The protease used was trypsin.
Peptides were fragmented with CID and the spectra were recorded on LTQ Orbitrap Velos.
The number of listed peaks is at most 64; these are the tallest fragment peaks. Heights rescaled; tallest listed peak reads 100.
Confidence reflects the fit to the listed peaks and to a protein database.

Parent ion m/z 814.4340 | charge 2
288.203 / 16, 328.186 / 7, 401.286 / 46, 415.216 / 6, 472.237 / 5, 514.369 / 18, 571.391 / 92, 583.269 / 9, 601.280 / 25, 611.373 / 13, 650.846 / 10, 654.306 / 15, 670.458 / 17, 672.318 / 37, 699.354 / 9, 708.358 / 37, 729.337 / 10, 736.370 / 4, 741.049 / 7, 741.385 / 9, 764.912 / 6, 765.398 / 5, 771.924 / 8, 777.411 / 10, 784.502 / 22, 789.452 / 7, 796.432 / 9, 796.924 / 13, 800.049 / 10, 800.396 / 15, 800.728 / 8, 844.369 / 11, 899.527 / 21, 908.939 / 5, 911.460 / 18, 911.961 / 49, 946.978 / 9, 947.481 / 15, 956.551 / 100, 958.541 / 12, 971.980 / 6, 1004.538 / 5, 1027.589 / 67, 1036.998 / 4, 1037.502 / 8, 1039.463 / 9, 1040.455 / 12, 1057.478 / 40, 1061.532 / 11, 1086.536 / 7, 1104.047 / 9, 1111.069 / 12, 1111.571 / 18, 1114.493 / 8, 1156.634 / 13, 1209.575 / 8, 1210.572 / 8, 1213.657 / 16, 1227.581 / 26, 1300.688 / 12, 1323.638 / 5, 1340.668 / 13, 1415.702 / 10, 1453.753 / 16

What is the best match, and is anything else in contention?
VLDSGQ(deam)AGDNVGLLLR
Confidence in the match: confident, 99%

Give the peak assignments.
288.203	y(2)
401.286	y(3)
514.369	y(4)
571.391	y(5)
670.458	y(6)
784.502	y(7)
899.527	y(8)
956.551	y(9)
1027.589	y(10)
1156.634	y(11)
1213.657	y(12)
1300.688	y(13)
650.846	y(13)(2+)
1415.702	y(14)
708.358	y(14)(2+)
328.186	b(3)
415.216	b(4)
472.237	b(5)
601.280	b(6)
672.318	b(7)
729.337	b(8)
844.369	b(9)
1057.478	b(11)
1114.493	b(12)
1227.581	b(13)
1340.668	b(14)
1453.753	b(15)
699.354	y(14)-H2O(2+)
583.269	b(6)-H2O
654.306	b(7)-H2O
1039.463	b(11)-H2O
1040.455	b(11)-NH3
1209.575	b(13)-H2O
1323.638	b(14)-NH3
1210.572	b(13)-H2O+i

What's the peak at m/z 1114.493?
The peak at m/z 1114.493 comes from b(12), that is, the first 12 residues (VLDSGQAGDNVG), charge 1+.

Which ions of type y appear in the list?
y2, y3, y4, y5, y6, y7, y8, y9, y10, y11, y12, y13 and y14.

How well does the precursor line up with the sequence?
Theory gives m/z 814.4361; the error is then -2.6 ppm.